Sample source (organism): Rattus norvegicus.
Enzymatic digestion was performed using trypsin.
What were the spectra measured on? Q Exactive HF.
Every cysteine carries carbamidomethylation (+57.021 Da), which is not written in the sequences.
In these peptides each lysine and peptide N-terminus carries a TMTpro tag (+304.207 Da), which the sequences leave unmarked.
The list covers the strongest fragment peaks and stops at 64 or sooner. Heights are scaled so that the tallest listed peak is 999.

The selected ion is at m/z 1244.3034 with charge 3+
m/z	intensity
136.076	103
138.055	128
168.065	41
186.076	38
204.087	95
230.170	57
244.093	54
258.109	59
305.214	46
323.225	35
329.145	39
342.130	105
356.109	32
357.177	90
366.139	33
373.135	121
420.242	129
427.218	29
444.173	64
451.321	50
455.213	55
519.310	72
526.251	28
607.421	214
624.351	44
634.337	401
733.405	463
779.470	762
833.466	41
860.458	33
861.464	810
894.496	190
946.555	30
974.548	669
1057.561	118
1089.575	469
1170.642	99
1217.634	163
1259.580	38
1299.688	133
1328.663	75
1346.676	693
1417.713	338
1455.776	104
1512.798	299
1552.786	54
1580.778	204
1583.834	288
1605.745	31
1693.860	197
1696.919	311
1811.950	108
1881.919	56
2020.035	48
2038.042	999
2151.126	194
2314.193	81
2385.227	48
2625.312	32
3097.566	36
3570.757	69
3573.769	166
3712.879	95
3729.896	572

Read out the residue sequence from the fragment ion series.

Charge 3+ and m/z 1244.3034 put the neutral mass of the precursor at 3729.888 Da.

y ladder, starting at 19.018 for water plus a proton, read from the C-terminus:
y1 451.321: +432.303 = K(+304.21)
y2 607.421: +156.100 = R
y4 779.470: +172.049 = tentatively D + G, order unknown
y5 894.496: +115.026 = a gap consistent with D
y6 1057.561: +163.065 = Y
y7 1170.642: +113.081 = L/I
y8 1299.688: +129.046 = E
y(n) 1455.776: +156.088 = tentatively R, or G + V, order unknown
y(n) 1512.798: +57.022 = G
y(n) 1583.834: +71.036 = A
y(n) 1696.919: +113.085 = L/I
y(n) 1811.950: +115.031 = D
y(n) 2038.042: +226.092 = tentatively E + P, order unknown
y(n) 2151.126: +113.084 = L/I
y(n) 2314.193: +163.067 = Y
y(n) 2385.227: +71.034 = A
y(n) 3097.566: +712.339 = an unassigned stretch
The whole peptide (MH+) lies 633.33 above the last y ion, matching an unassigned stretch

Stepping through the b ions from the N-terminus, beginning from a proton (1.007):
b1 420.242: +419.235 = D with the terminal +304.21
b2 519.310: +99.068 = V
b3 634.337: +115.027 = D
b4 733.405: +99.068 = V
b5 861.464: +128.059 = Q
b6 974.548: +113.084 = L/I
b7 1089.575: +115.027 = D
b8 1217.634: +128.059 = Q
b9 1346.676: +129.042 = E
b10 1417.713: +71.037 = A
b11 1580.778: +163.065 = Y
b12 1693.860: +113.082 = L/I

Result: DVDVQLDQEAYL<gap 226.092>DLAG<gap 156.088>ELY<gap 115.026><gap 172.049>RK, incomplete where a mass is shown. Any L could be I.

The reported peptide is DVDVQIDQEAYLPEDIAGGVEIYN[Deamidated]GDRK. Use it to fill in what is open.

The gap of 226.092 is PE, calculated 226.095.
The gap of 156.088 is GV, calculated 156.090.
The gap of 115.026 is N[Deamidated], calculated 115.027.
The gap of 172.049 is GD, calculated 172.048.
Its calculated mass is 3729.887 Da, and the precursor gives 3729.888.

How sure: 99%
Peak assignments:
| m/z | ion |
|---|---|
| 136.076 | imm Y |
| 244.093 | int(DQ) |
| 258.109 | int(QE) |
| 305.214 | whole tag |
| 329.145 | int(QEA) |
| 342.130 | int(PED) |
| 357.177 | int(QID) |
| 373.135 | int(DQE) |
| 420.242 | b(1) |
| 444.173 | int(DQEA) |
| 451.321 | y(1) |
| 455.213 | int(LPED) |
| 519.310 | b(2) |
| 526.251 | int(PEDIA) |
| 607.421 | y(2) |
| 634.337 | b(3) |
| 733.405 | b(4) |
| 779.470 | y(4) |
| 833.466 | a(5) |
| 861.464 | b(5) |
| 894.496 | y(5) |
| 946.555 | a(6) |
| 974.548 | b(6) |
| 1057.561 | y(6) |
| 1089.575 | b(7) |
| 1170.642 | y(7) |
| 1217.634 | b(8) |
| 1299.688 | y(8) |
| 1328.663 | b(9)-H2O |
| 1346.676 | b(9) |
| 1417.713 | b(10) |
| 1455.776 | y(10) |
| 1512.798 | y(11) |
| 1552.786 | a(11) |
| 1580.778 | b(11) |
| 1583.834 | y(12) |
| 1693.860 | b(12) |
| 1696.919 | y(13) |
| 1811.950 | y(14) |
| 2020.035 | y(16)-H2O |
| 2038.042 | y(16) |
| 2151.126 | y(17) |
| 2314.193 | y(18) |
| 2385.227 | y(19) |
| 2625.312 | y(21)-NH3 |
| 3097.566 | y(25) |